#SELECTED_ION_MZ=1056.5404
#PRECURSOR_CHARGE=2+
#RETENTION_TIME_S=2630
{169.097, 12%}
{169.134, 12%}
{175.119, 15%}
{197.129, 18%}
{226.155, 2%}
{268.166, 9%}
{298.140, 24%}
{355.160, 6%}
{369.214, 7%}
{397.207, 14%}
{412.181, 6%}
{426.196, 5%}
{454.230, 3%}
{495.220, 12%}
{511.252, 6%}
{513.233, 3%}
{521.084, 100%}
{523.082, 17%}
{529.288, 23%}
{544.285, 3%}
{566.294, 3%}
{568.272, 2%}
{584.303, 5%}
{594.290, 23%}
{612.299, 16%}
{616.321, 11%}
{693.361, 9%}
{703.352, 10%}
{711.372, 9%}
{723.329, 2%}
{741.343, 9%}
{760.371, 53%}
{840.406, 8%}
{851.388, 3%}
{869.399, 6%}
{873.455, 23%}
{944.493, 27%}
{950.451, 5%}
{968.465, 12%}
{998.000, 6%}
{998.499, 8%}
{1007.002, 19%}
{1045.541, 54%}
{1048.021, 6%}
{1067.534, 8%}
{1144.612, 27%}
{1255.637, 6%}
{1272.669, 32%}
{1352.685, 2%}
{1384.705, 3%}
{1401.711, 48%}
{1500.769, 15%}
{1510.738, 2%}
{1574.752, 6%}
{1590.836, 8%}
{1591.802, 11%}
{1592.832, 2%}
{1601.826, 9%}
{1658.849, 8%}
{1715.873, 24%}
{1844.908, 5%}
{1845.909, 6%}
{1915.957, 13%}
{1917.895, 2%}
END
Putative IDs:
#1 VPAEGGTVEQVTALGSSPAWR (prob. 99%)
Formula: C92H146N26O31
Precursor mass error: +0.7 ppm
Backbone bonds with an ion: 18 of 20
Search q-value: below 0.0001
From protein: Lipoprotein (MXAN_1981, Q1DAV7)
Taxon: Myxococcus xanthus
Order not fixed by the main ion series: P18-W20
Peak assignments: y10 (1045.541) | y7 (760.371) | y13 (1401.711) | y12 (1272.669) | y9 (944.493) | y11 (1144.612) | int. PAE (298.140) | y17 (1715.873) | y4 (529.288) | y8 (873.455) | b7-18 (594.290) | y20^2 (1007.002) | b2 (197.129) | b7 (612.299) | y14 (1500.769) | y1 (175.119) | b4 (397.207) | y19 (1915.957) | a2 (169.134) | int. PA (169.097) | b10 (968.465) | y5 (616.321) | y6 (703.352) | b3 (268.166) | b8-18 (693.361) | b8 (711.372) | y15 (1601.826) | y16 (1658.849) | b11 (1067.534) | b9 (840.406) | y20-17^2 (998.499) | a4 (369.214) | y18 M+1 (1845.909) | precursor-17^2 (1048.021) | y12-17 (1255.637) | b6 (511.252) | int. PAEG (355.160) | int. PAEGG (412.181) | y20-18^2 (998.000) | y18 (1844.908) | a7 (584.303) | b10-18 (950.451) | b5 (454.230) | int. PAEGGT (513.233)

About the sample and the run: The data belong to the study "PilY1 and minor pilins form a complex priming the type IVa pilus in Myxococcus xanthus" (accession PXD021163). Taxonomy: Myxococcus xanthus DK 1622. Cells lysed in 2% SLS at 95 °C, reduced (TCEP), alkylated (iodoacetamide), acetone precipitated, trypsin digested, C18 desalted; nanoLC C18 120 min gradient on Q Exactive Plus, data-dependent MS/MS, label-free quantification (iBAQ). The sample: strain: DK1622 derivative. Protein cleavage by trypsin.